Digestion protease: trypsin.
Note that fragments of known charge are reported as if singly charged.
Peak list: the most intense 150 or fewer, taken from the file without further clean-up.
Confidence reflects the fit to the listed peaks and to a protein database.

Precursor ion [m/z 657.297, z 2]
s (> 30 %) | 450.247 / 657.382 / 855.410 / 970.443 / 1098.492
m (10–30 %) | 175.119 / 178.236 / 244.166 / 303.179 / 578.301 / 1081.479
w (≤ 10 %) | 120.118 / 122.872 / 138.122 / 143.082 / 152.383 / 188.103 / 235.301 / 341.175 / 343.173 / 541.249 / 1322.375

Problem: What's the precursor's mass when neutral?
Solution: 1312.579 Da = 2 × (m/z − 1.00728).

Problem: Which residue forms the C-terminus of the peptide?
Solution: Residue: arginine (R).

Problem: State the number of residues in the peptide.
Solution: 11 residues long.

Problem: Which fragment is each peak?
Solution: 175.119 = y1; 303.179 = y2; 450.247 = y3; 578.301 = y4; 855.410 = y7; 970.443 = y8; 1098.492 = y9; 1081.479 = y9-NH3; 541.249 = y9-NH3^2+; 188.103 = a2

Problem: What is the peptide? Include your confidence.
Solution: {"NTQDGGYQFQR": "high, 99%"}

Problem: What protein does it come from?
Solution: Mitogen-activated protein kinase-binding protein 1 (LOC113502505, A0A7E5WGS8, Trichoplusia ni), residues 589 to 599.

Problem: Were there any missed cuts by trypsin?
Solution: None present.